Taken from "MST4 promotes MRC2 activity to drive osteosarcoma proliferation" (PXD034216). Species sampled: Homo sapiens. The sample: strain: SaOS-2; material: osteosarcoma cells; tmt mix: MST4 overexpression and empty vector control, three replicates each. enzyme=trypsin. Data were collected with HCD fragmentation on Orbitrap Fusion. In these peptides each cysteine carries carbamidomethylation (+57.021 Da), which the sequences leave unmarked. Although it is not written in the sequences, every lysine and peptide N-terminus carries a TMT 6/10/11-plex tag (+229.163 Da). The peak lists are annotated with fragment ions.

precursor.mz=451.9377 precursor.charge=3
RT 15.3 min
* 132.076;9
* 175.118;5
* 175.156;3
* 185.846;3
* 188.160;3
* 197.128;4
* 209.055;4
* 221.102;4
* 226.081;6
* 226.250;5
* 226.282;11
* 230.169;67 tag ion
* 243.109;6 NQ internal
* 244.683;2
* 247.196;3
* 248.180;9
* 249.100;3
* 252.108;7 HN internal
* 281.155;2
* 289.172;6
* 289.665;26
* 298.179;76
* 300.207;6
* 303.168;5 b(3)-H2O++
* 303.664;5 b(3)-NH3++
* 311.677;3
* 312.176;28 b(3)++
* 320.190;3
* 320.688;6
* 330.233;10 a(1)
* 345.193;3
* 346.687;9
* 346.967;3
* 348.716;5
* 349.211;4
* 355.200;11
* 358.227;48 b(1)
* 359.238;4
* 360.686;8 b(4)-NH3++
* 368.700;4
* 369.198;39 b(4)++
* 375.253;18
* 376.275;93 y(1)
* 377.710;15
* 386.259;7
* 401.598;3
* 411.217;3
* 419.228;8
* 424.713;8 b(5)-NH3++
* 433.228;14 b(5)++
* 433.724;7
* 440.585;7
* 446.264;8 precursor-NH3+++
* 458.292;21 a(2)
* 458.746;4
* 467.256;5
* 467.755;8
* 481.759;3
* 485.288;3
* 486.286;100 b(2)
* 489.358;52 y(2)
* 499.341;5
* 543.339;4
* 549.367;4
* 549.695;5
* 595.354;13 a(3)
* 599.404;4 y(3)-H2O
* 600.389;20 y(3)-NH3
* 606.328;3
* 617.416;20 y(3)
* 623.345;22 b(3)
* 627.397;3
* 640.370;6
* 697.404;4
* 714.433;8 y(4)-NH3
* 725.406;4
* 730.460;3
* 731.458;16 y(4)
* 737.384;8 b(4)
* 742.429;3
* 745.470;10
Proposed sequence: QQHNQLK - 99%
Elemental formula: C53[13C]8H102N16[15N]2O16 | Calculated mass: 1352.7930 Da | Mass error: -1.3 ppm | Bond coverage: 6 of 6 | Taxon: Homo sapiens | Residues whose order the peaks leave open: none